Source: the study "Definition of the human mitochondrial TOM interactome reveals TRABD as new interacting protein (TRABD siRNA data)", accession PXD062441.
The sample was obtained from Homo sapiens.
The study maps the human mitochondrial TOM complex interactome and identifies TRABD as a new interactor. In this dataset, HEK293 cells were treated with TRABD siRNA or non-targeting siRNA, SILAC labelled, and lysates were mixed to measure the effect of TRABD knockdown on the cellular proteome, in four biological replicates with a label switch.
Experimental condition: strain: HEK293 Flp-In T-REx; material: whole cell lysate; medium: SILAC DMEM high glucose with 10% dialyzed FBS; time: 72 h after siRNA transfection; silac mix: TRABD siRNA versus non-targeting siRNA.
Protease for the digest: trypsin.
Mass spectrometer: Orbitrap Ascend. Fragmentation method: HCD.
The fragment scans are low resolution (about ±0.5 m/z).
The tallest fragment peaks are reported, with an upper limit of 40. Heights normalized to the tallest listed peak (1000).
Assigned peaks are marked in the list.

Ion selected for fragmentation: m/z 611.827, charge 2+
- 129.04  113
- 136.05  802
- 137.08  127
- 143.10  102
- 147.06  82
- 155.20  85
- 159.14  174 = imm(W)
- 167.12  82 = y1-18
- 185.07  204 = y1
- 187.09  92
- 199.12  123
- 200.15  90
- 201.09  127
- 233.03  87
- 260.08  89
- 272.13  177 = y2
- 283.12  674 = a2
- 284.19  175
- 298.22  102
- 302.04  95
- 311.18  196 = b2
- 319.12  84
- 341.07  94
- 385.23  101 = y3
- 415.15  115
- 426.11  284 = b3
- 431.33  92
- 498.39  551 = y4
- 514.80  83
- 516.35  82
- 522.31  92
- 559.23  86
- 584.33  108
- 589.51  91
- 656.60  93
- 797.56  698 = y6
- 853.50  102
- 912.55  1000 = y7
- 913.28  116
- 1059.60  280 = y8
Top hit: YFDWILISR[Label:13C(6)15N(4)]
Confidence in the match: confident, 99%
Mods: a heavy SILAC label on R9; Elemental formula: C54[13C]6H85N9[15N]4O14; Theoretical neutral mass: 1221.6422 Da; Share of listed intensity explained: 56%; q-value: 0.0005; Source protein: Phosphatidylinositol-3-phosphatase SAC1 (SACM1L, Q9NTJ5); Location: 205-213; Protein's organism: Homo sapiens; Precursor neutral mass: 1221.639 Da